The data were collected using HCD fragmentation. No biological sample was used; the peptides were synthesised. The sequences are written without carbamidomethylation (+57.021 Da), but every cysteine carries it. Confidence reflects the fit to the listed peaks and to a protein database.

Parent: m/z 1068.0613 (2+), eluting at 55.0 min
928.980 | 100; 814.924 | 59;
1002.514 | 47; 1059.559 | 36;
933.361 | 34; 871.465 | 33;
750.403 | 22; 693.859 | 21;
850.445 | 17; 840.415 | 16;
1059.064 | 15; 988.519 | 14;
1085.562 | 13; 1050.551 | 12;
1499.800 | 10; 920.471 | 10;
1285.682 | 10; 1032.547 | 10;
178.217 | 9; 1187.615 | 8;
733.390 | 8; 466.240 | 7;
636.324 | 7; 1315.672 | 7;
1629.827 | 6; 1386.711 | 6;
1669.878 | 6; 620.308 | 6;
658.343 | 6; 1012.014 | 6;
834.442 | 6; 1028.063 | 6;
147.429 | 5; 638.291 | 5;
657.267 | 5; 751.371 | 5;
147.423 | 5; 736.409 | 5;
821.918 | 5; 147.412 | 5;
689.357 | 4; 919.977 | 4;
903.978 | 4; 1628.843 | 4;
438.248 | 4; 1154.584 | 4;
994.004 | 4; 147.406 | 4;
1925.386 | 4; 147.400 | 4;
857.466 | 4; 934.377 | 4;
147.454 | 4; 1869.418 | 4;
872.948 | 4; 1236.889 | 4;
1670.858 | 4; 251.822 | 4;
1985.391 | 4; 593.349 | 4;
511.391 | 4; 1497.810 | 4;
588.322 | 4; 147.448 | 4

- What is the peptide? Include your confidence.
    ITNHGDLVSLHQALELDFL | 99%

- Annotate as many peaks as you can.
  928.980 is b17(2+), 814.924 is b15(2+), 1002.514 is b18(2+), 1059.559 is p-17(2+), 871.465 is b16(2+), 750.403 is b14(2+), 693.859 is b13(2+), 850.445 is b8, 1059.064 is p-18(2+), 1085.562 is y9, 1050.551 is b10, 1499.800 is b14, 920.471 is b17-17(2+), 1285.682 is y11, 1032.547 is b10-18, 1187.615 is b11, 466.240 is b4, 636.324 is y5, 1315.672 is b12, 1386.711 is b13, 1669.878 is y15, 658.343 is b12(2+), 638.291 is b6, 751.371 is b7, 919.977 is b17-18(2+), 903.978 is y16(2+), 1628.843 is b15, 438.248 is a4, 994.004 is b18-17(2+)